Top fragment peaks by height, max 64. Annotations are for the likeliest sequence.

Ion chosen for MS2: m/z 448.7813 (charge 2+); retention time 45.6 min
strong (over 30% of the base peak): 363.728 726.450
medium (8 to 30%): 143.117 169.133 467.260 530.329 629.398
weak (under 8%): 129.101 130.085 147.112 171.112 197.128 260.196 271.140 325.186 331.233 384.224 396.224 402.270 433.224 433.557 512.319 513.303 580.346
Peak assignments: 147.112 y1, 260.196 y2, 331.233 y3, 402.270 y4, 530.329 y5, 629.398 y6, 726.450 y7, 363.728 y7²⁺, 171.112 b2, 129.101 y1-H2O, 130.085 y1-NH3, 513.303 y5-NH3, 143.117 a2, 169.133 internal PV-CO, 197.128 internal PV, 271.140 internal QAA, 325.186 internal PVQ, 384.224 internal QAAI, 396.224 internal PVQA, 467.260 internal PVQAA, 580.346 internal PVQAAI
Candidate peptides:
#1 GLPVQAAIK (99%)
Modifications: none; Chemical formula: C41H73N11O11; Calculated mass: 895.5491 Da; Bonds covered: 7 of 8; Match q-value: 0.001; Observed mass: 895.548 Da

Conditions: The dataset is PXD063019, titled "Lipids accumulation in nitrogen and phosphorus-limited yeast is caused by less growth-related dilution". Species in the dataset: Yarrowia lipolytica and Rhodotorula toruloides. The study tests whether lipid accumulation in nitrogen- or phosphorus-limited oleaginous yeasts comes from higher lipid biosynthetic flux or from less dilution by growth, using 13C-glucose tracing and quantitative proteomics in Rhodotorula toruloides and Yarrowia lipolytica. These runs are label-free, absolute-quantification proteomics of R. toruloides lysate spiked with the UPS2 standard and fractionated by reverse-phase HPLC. Sample details: strain: IFO0880; material: cells; method: label-free data-dependent acquisition, Orbitrap Fusion Lumos. Protease for the digest: trypsin. Tandem mass spectra were obtained by HCD.